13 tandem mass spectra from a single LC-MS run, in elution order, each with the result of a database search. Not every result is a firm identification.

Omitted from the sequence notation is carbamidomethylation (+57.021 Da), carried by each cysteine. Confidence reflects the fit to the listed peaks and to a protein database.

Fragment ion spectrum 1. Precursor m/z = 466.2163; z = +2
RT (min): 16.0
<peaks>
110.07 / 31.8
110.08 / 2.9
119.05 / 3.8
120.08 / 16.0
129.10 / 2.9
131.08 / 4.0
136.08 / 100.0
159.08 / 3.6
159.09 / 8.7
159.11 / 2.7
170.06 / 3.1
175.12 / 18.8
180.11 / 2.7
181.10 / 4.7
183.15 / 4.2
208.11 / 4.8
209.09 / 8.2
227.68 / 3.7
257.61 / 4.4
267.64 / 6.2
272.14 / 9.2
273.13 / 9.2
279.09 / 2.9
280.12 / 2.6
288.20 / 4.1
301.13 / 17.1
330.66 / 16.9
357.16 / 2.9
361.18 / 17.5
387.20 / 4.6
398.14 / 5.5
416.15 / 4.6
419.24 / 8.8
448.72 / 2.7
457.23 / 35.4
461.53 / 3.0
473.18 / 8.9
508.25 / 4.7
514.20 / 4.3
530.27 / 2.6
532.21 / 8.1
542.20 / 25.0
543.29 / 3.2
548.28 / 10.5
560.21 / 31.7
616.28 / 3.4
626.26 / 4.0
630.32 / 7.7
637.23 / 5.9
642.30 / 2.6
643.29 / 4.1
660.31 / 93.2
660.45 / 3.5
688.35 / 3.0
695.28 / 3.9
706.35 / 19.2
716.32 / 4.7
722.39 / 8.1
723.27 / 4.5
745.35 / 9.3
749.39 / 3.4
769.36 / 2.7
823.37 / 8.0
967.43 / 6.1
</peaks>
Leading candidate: WDSGVPDR
Confidence: 90%
Ion assignments: {"159.09": "immonium W", "175.12": "y1", "272.14": "y2-H2O", "387.20": "y3", "543.29": "y5", "630.32": "y6", "745.35": "y7"}

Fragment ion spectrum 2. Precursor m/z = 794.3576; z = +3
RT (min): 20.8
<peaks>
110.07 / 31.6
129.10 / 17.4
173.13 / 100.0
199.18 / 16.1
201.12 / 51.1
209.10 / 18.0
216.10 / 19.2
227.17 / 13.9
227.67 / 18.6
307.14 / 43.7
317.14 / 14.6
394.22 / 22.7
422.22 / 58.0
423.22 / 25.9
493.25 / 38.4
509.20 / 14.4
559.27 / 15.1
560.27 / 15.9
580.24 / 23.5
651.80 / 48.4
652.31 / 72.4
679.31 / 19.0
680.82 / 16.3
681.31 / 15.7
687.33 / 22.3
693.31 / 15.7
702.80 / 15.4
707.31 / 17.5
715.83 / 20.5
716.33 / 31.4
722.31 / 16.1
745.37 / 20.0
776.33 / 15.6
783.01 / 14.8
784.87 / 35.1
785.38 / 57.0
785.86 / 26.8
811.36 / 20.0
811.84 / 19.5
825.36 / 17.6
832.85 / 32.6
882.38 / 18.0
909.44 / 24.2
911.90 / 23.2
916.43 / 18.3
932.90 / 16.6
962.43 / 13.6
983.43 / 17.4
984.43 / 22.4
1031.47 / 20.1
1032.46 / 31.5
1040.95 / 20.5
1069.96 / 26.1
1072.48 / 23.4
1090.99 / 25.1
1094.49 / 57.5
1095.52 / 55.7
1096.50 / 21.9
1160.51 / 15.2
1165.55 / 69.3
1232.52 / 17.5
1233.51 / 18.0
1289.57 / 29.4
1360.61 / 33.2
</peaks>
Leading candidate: no confident match

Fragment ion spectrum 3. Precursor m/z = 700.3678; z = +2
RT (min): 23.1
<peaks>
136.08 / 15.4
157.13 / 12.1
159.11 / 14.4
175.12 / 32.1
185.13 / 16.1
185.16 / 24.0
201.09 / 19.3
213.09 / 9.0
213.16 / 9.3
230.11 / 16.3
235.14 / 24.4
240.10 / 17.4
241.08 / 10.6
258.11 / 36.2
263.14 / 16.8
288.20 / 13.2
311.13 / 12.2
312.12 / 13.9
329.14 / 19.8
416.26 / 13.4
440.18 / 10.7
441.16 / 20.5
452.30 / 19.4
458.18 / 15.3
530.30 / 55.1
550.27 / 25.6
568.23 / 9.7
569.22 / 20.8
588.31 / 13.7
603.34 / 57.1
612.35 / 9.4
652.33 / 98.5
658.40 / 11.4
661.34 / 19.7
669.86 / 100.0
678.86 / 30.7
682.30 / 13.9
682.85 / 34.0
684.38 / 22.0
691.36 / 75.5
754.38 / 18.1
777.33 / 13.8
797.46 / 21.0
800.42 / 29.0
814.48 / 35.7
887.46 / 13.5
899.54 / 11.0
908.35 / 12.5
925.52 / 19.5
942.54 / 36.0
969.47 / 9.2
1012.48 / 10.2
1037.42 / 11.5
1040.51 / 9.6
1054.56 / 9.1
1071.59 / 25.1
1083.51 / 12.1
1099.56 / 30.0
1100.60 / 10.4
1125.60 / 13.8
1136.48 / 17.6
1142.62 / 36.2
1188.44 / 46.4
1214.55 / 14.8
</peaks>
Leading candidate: QEAEQLK[Carbamyl]NQIR
Confidence: 90%
Ion assignments: {"175.12": "y1", "201.09": "internal EA", "230.11": "a2", "240.10": "b2-H2O", "241.08": "b2-NH3", "258.11": "b2", "288.20": "y2", "311.13": "b3-H2O", "312.12": "b3-NH3", "329.14": "b3", "416.26": "y3", "440.18": "b4-H2O", "441.16": "b4-NH3", "458.18": "b4", "530.30": "y4", "568.23": "b5-H2O", "569.22": "b5-NH3", "682.30": "b6-NH3", "684.38": "y5-NH3", "691.36": "prec-H2O++", "797.46": "y6-NH3", "814.48": "y6", "925.52": "y7-NH3", "942.54": "y7", "1054.56": "y8-NH3", "1071.59": "y8", "1125.60": "y9-NH3", "1142.62": "y9"}

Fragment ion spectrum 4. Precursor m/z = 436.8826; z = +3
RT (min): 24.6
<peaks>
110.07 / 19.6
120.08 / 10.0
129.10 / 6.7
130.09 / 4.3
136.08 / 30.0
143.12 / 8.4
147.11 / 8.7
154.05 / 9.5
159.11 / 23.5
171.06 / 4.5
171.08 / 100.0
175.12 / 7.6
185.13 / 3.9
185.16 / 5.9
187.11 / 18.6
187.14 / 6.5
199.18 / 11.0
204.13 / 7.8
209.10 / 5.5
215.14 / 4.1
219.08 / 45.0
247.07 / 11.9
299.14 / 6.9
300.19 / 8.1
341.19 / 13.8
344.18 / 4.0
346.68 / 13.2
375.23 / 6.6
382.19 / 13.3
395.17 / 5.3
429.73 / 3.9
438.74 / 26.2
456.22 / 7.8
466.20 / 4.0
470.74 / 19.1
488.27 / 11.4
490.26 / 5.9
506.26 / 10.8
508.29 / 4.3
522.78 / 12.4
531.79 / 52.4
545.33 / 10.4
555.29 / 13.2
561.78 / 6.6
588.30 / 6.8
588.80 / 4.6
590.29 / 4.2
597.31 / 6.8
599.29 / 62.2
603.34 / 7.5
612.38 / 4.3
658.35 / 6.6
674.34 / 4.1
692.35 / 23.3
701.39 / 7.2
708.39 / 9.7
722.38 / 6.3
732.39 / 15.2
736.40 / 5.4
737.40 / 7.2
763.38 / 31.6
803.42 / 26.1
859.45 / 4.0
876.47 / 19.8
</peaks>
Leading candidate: ETAMIAKSELTD
Confidence: 40%
Ion assignments: {"344.18": "internal ELT", "346.68": "y6++", "382.19": "y7++", "429.73": "y8-H2O++", "438.74": "y8++", "588.30": "b11++", "590.29": "y11++", "599.29": "b6-H2O", "674.34": "y6-H2O", "692.35": "y6", "763.38": "y7", "859.45": "y8-NH3", "876.47": "y8"}

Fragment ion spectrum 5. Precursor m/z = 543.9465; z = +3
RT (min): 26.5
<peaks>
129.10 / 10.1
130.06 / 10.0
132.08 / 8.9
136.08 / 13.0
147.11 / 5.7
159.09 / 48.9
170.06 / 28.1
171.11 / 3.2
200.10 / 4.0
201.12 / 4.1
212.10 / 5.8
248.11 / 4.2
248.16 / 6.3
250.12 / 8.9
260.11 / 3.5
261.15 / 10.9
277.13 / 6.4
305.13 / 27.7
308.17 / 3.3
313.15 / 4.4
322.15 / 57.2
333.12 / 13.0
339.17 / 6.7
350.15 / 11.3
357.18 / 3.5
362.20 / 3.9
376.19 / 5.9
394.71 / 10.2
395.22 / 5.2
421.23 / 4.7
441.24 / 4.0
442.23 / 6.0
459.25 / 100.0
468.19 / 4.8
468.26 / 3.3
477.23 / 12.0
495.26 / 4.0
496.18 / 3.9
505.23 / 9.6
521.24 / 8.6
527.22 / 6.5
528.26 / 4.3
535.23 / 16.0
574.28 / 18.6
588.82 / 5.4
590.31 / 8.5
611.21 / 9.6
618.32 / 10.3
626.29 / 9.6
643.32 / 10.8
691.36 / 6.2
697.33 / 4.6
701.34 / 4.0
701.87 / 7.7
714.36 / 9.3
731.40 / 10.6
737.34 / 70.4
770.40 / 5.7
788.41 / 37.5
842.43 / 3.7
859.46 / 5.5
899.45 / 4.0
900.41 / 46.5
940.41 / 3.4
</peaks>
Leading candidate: MPSGK[Carbamyl]VAQPTITDNK
Confidence: 65%
Lower-ranked matches: [Carbamyl]-MPSGKVAQPTITDNK (20%)
Too few site-determining ions to place the modification firmly.
Ion assignments for the first candidate: {"129.10": "y1-H2O", "147.11": "y1", "261.15": "y2", "394.71": "y7++", "477.23": "y4", "527.22": "b5-NH3", "590.31": "y5", "626.29": "b6-NH3", "643.32": "b6", "691.36": "y6", "697.33": "b7-NH3", "714.36": "b7", "770.40": "y7-H2O", "788.41": "y7", "842.43": "b8", "899.45": "y8-NH3"}

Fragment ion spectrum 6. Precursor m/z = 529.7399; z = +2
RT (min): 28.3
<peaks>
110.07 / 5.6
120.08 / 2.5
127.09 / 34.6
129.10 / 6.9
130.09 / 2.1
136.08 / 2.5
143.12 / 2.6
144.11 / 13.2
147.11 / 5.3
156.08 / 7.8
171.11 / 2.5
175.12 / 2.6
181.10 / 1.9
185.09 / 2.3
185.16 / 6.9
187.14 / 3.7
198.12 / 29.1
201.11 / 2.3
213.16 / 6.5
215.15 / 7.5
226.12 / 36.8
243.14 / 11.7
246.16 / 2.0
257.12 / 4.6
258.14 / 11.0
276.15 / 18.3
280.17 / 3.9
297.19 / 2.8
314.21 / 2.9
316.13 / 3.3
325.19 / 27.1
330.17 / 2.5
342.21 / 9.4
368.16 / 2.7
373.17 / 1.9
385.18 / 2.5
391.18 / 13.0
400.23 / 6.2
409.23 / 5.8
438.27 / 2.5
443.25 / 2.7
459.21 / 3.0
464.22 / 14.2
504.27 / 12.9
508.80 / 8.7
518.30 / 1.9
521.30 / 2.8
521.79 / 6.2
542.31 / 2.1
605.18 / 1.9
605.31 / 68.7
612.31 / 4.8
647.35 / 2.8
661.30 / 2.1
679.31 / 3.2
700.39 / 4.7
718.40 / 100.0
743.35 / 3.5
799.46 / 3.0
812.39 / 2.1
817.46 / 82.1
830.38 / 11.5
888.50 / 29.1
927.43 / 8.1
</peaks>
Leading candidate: MPSMNIQTH
Confidence: 90%
Ion assignments: {"110.07": "immonium H", "156.08": "y1", "201.11": "a2", "257.12": "y2", "316.13": "b3", "368.16": "y3-NH3", "385.18": "y3", "464.22": "y8++", "612.31": "y5", "743.35": "y6", "812.39": "y7-H2O", "830.38": "y7", "927.43": "y8"}

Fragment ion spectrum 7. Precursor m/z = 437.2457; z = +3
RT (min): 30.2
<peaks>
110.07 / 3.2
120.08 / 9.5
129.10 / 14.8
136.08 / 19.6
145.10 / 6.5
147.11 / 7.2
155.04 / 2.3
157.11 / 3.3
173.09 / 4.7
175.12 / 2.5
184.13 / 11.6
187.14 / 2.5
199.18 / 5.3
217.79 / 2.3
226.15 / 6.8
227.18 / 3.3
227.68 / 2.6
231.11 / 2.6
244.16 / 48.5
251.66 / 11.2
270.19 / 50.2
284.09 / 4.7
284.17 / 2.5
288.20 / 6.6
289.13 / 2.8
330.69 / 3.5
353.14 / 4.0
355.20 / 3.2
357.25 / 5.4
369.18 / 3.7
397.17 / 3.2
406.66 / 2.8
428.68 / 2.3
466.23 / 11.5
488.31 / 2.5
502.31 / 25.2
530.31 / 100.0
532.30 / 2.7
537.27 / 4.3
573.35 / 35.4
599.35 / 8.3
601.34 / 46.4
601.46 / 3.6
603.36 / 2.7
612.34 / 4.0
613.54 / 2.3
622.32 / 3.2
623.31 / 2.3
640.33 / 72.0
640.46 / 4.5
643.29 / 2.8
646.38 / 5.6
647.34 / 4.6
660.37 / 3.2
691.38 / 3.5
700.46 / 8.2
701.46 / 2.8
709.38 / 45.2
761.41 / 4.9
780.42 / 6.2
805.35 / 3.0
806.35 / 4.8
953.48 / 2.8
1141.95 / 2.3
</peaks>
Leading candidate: RIPYAPS[Dehydrated]GEIPK
Confidence: 50%
Lower-ranked matches: RIPYAPSGE[Dehydrated]IPK (40%)
Too few site-determining ions to place the modification firmly.
Ion assignments for the first candidate: {"129.10": "y1-H2O", "136.08": "immonium Y", "147.11": "y1", "175.12": "b3-H2O++", "184.13": "b3++", "226.15": "y2-H2O", "244.16": "y2", "270.19": "b2", "353.14": "internal PS[Dehydrated]GE", "355.20": "y7++", "357.25": "y3", "369.18": "internal S[Dehydrated]GEI", "466.23": "internal PS[Dehydrated]GEI", "502.31": "a4", "530.31": "b4", "573.35": "a5", "601.34": "b5", "612.34": "y6", "709.38": "y7", "780.42": "y8", "953.48": "b9"}

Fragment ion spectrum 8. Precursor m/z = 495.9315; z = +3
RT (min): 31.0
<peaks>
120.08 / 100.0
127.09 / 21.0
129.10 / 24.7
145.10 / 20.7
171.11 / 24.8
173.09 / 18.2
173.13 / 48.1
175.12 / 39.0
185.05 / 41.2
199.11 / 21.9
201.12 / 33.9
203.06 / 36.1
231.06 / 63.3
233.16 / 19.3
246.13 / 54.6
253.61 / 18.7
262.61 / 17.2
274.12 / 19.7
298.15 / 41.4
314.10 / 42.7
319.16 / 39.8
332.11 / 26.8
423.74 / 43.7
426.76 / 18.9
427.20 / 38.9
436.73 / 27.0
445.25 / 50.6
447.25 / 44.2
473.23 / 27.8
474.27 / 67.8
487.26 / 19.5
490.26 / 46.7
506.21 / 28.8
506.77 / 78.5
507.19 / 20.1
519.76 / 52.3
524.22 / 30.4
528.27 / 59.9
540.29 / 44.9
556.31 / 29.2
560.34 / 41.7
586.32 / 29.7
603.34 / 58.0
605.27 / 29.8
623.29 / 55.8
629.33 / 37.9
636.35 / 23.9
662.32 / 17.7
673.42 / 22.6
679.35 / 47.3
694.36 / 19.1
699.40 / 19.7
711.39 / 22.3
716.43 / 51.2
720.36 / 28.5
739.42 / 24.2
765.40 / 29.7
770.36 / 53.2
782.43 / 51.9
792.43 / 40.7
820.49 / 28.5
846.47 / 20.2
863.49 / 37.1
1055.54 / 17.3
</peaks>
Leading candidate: QGHNSVFLIK[Carbamyl]GDK
Confidence: 80%
Lower-ranked matches: QGHNSVFLIKGDK[Carbamyl] (5%)
Too few site-determining ions to place the modification firmly.
Ion assignments for the first candidate: {"120.08": "immonium F", "129.10": "y1-H2O", "253.61": "b5-H2O++", "262.61": "b5++", "319.16": "y3", "473.23": "y4-NH3", "490.26": "y4", "506.21": "b5-H2O", "507.19": "b5-NH3", "524.22": "b5", "586.32": "y5-NH3", "603.34": "y5", "605.27": "b6-H2O", "623.29": "b6", "699.40": "y6-NH3", "716.43": "y6", "770.36": "b7", "846.47": "y7-NH3", "863.49": "y7"}

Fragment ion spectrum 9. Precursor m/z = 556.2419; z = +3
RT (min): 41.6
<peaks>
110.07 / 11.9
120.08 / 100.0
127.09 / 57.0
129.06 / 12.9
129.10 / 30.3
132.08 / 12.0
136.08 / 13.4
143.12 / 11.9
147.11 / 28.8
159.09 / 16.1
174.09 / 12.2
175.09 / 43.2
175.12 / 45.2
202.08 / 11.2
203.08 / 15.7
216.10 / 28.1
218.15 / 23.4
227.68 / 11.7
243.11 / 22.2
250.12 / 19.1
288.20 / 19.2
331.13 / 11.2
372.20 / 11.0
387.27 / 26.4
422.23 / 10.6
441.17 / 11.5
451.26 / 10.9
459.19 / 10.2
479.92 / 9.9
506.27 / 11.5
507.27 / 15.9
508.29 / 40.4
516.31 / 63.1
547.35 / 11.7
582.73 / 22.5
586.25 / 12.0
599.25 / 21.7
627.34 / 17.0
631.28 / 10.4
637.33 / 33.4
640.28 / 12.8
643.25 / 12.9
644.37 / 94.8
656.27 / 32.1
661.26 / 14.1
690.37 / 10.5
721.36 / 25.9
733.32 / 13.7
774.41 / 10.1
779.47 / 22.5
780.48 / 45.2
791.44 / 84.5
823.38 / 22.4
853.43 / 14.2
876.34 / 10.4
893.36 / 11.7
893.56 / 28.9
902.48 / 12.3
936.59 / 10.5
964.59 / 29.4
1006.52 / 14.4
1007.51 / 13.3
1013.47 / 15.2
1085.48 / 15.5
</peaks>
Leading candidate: NSWGHN[Deamidated]FGEEGYIR
Confidence: 95%
Ion assignments: {"110.07": "immonium H", "120.08": "immonium F", "136.08": "immonium Y", "159.09": "immonium W", "174.09": "a2", "175.12": "y1", "202.08": "b2", "288.20": "y2", "451.26": "y3", "508.29": "y4", "631.28": "y11-H2O++", "637.33": "y5", "640.28": "y11++", "733.32": "y12++", "823.38": "y7", "1085.48": "y9"}

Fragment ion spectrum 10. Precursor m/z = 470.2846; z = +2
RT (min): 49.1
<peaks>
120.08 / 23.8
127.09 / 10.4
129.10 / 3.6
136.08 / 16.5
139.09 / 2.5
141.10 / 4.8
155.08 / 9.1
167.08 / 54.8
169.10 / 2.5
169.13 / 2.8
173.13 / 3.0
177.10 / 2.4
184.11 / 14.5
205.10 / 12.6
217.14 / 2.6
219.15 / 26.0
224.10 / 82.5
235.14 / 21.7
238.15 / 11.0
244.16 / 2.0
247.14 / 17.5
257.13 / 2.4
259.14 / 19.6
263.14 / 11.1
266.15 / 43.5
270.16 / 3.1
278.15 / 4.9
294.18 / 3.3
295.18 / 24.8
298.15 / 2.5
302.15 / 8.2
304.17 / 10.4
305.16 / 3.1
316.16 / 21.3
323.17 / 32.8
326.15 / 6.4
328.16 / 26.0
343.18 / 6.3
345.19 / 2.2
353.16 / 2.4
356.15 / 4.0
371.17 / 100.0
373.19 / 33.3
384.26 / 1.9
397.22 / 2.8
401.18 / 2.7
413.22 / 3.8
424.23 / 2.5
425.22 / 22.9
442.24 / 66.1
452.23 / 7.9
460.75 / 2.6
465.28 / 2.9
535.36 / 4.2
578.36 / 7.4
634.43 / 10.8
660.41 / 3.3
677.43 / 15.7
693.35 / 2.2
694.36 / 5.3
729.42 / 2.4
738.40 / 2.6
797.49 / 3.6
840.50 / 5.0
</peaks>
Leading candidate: VYVLK[Carbamyl]FK
Confidence: 40%
Ion assignments: {"120.08": "immonium F", "129.10": "y1-H2O", "136.08": "immonium Y", "235.14": "a2", "263.14": "b2", "294.18": "y2", "465.28": "y3", "578.36": "y4", "660.41": "y5-NH3", "677.43": "y5", "840.50": "y6"}

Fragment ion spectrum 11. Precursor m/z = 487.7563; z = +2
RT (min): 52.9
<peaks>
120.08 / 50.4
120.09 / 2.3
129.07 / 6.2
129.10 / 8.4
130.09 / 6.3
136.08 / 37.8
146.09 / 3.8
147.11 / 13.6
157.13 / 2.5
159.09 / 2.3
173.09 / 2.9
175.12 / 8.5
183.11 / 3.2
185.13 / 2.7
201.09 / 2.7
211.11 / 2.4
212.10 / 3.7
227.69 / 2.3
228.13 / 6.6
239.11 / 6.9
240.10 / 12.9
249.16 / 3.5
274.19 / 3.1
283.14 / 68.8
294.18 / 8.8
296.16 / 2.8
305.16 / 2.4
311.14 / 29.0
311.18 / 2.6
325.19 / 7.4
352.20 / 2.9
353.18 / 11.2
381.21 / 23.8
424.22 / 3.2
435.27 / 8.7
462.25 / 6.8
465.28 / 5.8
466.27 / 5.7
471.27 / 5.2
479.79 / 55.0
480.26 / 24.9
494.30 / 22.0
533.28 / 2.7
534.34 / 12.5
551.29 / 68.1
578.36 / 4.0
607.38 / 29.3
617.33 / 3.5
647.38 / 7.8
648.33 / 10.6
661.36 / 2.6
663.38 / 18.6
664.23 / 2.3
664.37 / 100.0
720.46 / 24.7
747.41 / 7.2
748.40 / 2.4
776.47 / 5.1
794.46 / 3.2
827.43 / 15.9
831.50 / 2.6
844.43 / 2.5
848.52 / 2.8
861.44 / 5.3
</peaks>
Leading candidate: FYIASAFR
Confidence: 99%
Ion assignments: {"120.08": "immonium F", "136.08": "immonium Y", "157.13": "internal IA-CO", "175.12": "y1", "185.13": "internal IA", "283.14": "a2", "305.16": "y2-NH3", "311.14": "b2", "424.22": "b3", "480.26": "y4", "533.28": "y5-H2O", "551.29": "y5", "664.37": "y6", "827.43": "y7"}

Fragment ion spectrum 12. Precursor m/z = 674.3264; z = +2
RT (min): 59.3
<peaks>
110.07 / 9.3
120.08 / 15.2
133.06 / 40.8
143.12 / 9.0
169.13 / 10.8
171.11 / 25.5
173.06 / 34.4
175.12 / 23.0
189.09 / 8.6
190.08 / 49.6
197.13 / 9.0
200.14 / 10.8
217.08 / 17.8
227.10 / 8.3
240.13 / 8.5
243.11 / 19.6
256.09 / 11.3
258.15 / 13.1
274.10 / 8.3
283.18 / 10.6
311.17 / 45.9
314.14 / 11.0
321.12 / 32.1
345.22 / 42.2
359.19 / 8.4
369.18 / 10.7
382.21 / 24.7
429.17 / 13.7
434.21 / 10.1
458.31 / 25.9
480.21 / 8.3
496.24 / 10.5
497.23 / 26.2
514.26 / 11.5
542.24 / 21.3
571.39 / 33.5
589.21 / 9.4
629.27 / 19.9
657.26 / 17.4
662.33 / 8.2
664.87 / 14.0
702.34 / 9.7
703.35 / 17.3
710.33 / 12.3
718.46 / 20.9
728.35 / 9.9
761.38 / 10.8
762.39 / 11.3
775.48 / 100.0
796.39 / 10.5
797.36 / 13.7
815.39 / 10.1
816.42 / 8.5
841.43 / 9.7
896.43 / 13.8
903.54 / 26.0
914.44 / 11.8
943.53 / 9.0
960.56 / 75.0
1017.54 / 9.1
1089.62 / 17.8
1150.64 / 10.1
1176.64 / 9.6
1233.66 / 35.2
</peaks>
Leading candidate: VSPETVDSVIMGN
Confidence: 98%
Ion assignments: {"133.06": "y1", "173.06": "y2-NH3", "190.08": "y2", "321.12": "y3", "434.21": "y4", "496.24": "b5-H2O", "514.26": "b5", "542.24": "internal PETVD", "710.33": "b7-H2O", "728.35": "b7", "797.36": "b8-H2O", "815.39": "b8", "896.43": "b9-H2O", "914.44": "b9"}

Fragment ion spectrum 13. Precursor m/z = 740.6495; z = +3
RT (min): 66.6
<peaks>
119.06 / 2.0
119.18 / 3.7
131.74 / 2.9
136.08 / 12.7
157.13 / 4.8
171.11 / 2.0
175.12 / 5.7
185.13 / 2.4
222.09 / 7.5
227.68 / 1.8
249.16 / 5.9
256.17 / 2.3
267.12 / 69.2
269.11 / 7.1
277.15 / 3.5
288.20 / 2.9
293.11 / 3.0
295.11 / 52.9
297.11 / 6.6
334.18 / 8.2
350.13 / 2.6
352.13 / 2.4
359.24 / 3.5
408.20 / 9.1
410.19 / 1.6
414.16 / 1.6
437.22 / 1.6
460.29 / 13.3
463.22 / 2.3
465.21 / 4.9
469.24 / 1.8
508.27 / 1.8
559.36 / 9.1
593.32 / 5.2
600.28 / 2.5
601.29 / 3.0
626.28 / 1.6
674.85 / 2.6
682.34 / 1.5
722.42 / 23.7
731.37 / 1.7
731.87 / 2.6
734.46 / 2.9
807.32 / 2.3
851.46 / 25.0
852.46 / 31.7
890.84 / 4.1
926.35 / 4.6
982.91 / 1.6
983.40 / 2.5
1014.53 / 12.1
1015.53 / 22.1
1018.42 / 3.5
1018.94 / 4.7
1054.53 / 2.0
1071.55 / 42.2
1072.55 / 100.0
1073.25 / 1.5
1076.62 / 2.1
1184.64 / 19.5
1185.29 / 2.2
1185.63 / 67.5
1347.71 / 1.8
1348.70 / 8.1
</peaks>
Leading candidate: no peptide assigned

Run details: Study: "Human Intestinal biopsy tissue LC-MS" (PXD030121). Sample source (organism): Homo sapiens. Sample details: material: colon biopsy tissue; clinical group: severe ulcerative colitis; treatment: none (no infliximab history). The digest was prepared with trypsin. Fragmentation was carried out by HCD, with Orbitrap Exploris 480 as the instrument.